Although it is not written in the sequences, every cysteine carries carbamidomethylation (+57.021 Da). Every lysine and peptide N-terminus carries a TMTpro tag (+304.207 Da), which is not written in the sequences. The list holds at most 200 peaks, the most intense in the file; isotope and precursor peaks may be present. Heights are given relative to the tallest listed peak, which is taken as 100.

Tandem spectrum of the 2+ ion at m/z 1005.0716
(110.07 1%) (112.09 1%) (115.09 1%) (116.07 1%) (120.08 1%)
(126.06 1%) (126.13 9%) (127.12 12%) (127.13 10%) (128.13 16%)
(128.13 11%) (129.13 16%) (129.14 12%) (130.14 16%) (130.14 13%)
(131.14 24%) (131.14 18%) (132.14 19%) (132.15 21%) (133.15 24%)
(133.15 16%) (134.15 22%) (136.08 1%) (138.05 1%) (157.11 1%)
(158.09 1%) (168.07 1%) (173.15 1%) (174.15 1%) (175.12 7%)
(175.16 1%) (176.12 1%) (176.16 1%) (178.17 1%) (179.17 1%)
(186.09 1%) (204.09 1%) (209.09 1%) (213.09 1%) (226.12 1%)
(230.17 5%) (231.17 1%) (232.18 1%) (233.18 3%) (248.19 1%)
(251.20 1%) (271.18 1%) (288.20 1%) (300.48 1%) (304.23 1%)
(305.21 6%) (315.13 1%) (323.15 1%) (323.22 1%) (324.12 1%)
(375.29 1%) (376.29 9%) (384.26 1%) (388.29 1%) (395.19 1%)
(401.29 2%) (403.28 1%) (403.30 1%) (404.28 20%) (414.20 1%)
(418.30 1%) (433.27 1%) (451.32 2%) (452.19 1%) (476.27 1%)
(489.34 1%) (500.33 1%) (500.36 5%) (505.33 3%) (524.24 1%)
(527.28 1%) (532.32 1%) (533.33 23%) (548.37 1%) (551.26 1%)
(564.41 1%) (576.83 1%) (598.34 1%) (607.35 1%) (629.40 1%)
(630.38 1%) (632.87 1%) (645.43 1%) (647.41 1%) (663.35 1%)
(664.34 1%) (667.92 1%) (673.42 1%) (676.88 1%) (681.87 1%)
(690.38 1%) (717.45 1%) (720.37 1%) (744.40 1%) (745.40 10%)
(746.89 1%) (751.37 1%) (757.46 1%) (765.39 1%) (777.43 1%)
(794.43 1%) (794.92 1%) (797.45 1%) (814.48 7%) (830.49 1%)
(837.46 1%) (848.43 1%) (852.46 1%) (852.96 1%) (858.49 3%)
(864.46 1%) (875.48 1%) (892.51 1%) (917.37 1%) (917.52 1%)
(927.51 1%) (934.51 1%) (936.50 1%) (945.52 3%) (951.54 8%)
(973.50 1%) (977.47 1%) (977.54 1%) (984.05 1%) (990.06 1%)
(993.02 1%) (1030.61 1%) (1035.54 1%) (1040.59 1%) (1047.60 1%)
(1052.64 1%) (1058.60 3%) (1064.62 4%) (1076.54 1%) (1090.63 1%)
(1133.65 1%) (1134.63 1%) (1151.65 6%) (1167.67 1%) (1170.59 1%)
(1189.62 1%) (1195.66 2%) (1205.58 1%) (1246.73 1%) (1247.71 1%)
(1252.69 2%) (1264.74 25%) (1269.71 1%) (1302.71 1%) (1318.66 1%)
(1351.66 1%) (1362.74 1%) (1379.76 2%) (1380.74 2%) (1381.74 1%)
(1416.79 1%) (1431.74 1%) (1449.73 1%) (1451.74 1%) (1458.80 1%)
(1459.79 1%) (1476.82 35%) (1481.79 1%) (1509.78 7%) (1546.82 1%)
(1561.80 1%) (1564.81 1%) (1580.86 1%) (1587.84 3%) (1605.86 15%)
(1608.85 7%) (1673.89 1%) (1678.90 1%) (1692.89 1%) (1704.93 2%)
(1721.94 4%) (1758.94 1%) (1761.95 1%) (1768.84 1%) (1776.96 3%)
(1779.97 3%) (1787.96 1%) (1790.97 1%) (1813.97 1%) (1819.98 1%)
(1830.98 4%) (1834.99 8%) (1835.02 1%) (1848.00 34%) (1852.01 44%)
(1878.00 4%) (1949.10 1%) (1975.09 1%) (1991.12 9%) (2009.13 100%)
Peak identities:
  2009.13 precursor
  1476.82 y13
  1264.74 y11
  131.14 reporter ion
  133.15 reporter ion
  533.33 b2
  134.15 reporter ion
  132.15 reporter ion
  404.28 b1
  132.14 reporter ion
  131.14 reporter ion
  133.15 reporter ion
  130.14 reporter ion
  129.13 reporter ion
  128.13 reporter ion
  1605.86 y14
  130.14 reporter ion
  129.14 reporter ion
  127.12 reporter ion
  128.13 reporter ion
  127.13 reporter ion
  745.40 b4
  126.13 reporter ion
  376.29 a1
  951.54 y8
  175.12 y1
  1509.78 b11
  814.48 y7
  1608.85 b12
  305.21 intact tag
  1151.65 y10
  500.36 y4
  1721.94 b13
  1064.62 y9
  1058.60 b7
  1587.84 y14-H2O
  505.33 a2
  945.52 b6
  858.49 b5
  1704.93 b13-NH3
  1379.76 y12
  1195.66 b8
  1380.74 b10
  401.29 y3
  1252.69 b9
  1459.79 y13-NH3
  110.07 imm(H)
  1580.86 a12
  927.51 b6-H2O
  1247.71 y11-NH3
  757.46 y6
  288.20 y2
  1362.74 b10-H2O
  1835.02 b14
  1040.59 b7-H2O
  629.40 y5
  794.92 y14-NH3(2+)
  1481.79 a11
  158.09 y1-NH3
  1458.80 y13-H2O
  794.43 y14-H2O(2+)
  934.51 y8-NH3
  1167.67 a8
  598.34 b8(2+)
  1030.61 a7
  830.49 a5
  797.45 y7-NH3
  663.35 int(PDLSLH)
  414.20 int(GQEV)
  186.09 int(GQ)
  452.19 int(HGQE)
  1246.73 y11-H2O
  1133.65 y10-H2O
  690.38 y12(2+)
  271.18 y2-NH3
  157.11 y1-H2O
  213.09 int(PD)
  630.38 b3
  1381.74 b10 iso1
  112.09 imm(R-NH3)
  746.89 b11-NH3(2+)
  476.27 y8(2+)
  176.12 y1 iso1
  315.13 int(GQE)
  852.46 b13-H2O(2+)
  1047.60 y9-NH3
  917.52 a6
  681.87 b10-H2O(2+)
  632.87 y11(2+)
  384.26 y3-NH3
  323.15 int(HGQ)
  852.96 b13-H2O(2+) iso1
  1134.63 y10-NH3
Top hit: VEPDLSLHGQEVIIR (confident)
Modified residues: only the fixed ones; Elemental formula: C83[13C]7H150N22[15N]2O27; Calculated mass: 2008.1278 Da; Share of listed intensity explained: 80%; Protein's organism: Python bivittatus; Measured neutral mass: 2008.129 Da

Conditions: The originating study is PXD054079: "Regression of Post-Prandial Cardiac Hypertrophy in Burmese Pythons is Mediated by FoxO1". The analysed material came from Python bivittatus. Sample conditions: material: heart ventricle tissue; mixed: pooled feeding timepoints (TMT multiplex). Enzyme used for proteolysis: trypsin. MS used: Q Exactive HF-X. Multiply charged fragments may be listed at their singly charged m/z, since the data were charge-deconvoluted.